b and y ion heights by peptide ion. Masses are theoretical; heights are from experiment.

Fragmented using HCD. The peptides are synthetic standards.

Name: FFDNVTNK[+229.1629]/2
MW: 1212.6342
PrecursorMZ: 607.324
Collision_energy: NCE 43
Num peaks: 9
295.144 23 b2
376.276 74 y1
410.171 18 b3
490.319 55 y2
524.214 3 b4
591.366 100 y3
690.435 13 y4
804.478 5 y5
919.505 6 y6

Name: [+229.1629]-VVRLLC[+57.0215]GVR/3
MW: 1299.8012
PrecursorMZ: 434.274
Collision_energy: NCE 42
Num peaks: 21
175.119 100 y1
246.123 4 y4++
274.187 7 y2
292.708 37 b3++
329.239 82 b1
331.209 34 y3
349.250 9 b4++
359.207 1 y6++
405.792 17 b5++
428.307 38 b2
437.258 4 y7++
485.807 14 b6++
486.792 16 y8++
491.239 70 y4
514.318 26 b7++
584.408 1 b3
604.324 39 y5
717.408 26 y6
873.509 2 y7
970.607 1 b6
1027.628 1 b7

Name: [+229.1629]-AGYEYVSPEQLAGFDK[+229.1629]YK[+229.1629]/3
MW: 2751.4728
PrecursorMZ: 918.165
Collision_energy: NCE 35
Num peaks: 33
301.207 23 b1
358.229 20 b2
376.276 43 y1
448.802 55 y3++
506.316 4 y4++
521.292 25 b3
539.339 18 y2
579.850 5 y5++
608.361 25 y6++
643.879 18 y7++
650.335 86 b4
700.421 11 y8++
764.450 10 y9++
813.398 100 b5
877.498 34 y11++
896.597 30 y3
912.466 92 b6
921.014 23 y12++
999.498 87 b7
1011.624 13 y4
1158.692 8 y5
1189.109 5 b17++
1215.714 49 y6
1225.594 19 b9
1226.644 13 y17++
1286.751 43 y7
1353.652 17 b10
1399.835 16 y8
1466.736 7 b11
1537.774 6 b12
1753.989 17 y11
1841.021 8 y12
1856.890 9 b15

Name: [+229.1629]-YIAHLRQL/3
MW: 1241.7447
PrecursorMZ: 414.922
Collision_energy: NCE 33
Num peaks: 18
132.102 13 y1
260.160 3 y2
333.706 30 y5++
357.710 18 b4++
369.224 5 y6++
393.234 67 b1
414.252 5 b5++
416.262 50 y3
425.767 3 y7++
492.303 14 b6++
506.318 86 b2
529.346 88 y4
556.332 4 b7++
577.355 100 b3
666.405 37 y5
714.414 7 b4
737.442 14 y6
850.526 3 y7

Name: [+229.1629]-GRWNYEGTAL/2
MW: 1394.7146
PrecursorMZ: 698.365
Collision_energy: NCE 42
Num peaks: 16
132.102 87 y1
203.139 67 y2
287.192 17 b1
304.187 4 y3
443.293 35 b2
453.743 17 b5++
518.264 100 b6++
546.775 85 b7++
597.299 59 b8++
629.372 13 b3
632.817 24 b9++
743.415 26 b4
906.478 13 b5
1035.521 26 b6
1092.542 22 b7
1193.590 9 b8

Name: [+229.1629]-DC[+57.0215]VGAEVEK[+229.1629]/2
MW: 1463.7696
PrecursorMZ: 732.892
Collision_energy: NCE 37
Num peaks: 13
345.197 92 b1
376.276 95 y1
505.228 100 b2
505.318 59 y2
604.296 47 b3
604.387 54 y3
661.318 52 b4
804.466 26 y5
861.397 70 b6
861.488 70 y6
960.466 53 b7
1089.508 53 b8
1120.587 44 y8